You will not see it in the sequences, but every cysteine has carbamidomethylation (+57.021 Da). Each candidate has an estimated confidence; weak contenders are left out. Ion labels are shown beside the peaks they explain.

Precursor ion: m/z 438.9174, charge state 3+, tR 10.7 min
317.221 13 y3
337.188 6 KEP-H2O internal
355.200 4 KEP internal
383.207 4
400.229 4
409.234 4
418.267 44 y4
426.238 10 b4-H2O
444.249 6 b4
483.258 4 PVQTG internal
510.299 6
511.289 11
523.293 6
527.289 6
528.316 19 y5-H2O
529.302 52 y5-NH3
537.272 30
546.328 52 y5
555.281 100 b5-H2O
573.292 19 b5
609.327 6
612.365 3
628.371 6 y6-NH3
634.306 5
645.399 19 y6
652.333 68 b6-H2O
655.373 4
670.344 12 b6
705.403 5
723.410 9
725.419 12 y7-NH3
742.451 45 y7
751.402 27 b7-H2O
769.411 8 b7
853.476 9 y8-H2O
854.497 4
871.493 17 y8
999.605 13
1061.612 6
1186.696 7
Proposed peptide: ESVKEPVQTGLK
Confidence: 99%
PTMs: none
Formula: C57H99N15O20
Precursor mass error: +8.6 ppm
Intensity explained: 81%
Cleavages seen: 6 of 11
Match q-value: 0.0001

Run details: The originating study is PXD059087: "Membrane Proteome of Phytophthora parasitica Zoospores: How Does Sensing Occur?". The sample originates from Phytophthora nicotianae. Digestion protease: trypsin. Data acquired on timsTOF Pro.